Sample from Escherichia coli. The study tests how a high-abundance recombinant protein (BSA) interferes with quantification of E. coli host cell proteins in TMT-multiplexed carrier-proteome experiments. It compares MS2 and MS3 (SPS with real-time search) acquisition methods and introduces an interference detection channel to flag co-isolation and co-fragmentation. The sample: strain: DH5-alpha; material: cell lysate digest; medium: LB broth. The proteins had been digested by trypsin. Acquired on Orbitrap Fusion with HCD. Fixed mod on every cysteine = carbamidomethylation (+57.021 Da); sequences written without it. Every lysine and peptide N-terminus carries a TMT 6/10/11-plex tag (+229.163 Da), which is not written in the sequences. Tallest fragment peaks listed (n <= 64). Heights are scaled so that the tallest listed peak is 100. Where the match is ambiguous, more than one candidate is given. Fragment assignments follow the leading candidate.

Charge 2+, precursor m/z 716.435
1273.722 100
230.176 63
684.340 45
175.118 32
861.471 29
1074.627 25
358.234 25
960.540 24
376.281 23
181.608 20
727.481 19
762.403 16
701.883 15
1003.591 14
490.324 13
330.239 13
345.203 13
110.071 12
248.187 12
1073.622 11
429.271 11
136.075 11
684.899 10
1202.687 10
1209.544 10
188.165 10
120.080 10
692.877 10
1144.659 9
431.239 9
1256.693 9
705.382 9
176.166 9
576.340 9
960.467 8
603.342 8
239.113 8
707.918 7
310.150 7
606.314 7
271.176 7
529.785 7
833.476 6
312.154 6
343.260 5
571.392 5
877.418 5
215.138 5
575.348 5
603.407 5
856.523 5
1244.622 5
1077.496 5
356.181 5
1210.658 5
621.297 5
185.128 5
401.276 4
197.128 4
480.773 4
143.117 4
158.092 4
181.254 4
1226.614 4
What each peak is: [(175.118, "y1"), (571.392, "y5"), (727.481, "y7"), (856.523, "y8"), (1003.591, "y9"), (1074.627, "y10"), (358.234, "b1"), (429.271, "b2"), (576.340, "b3"), (705.382, "b4"), (762.403, "b5"), (861.471, "b6"), (960.540, "b7"), (1073.622, "b8"), (1144.659, "b9"), (158.092, "y1-NH3"), (271.176, "y2-NH3"), (330.239, "a1"), (401.276, "a2"), (833.476, "a6"), (707.918, "precursor-NH3++"), (120.080, "immonium F")]
Best match: QAFEGVVIAIR [very strong]
Elemental formula: C63[13C]4H111N16[15N]O17 | Bonds covered: 10 of 10 | Species: Escherichia coli | Observed mass: 1430.855 Da | Peptide ends: one end was not made by the enzyme | Stretches of unproven order: none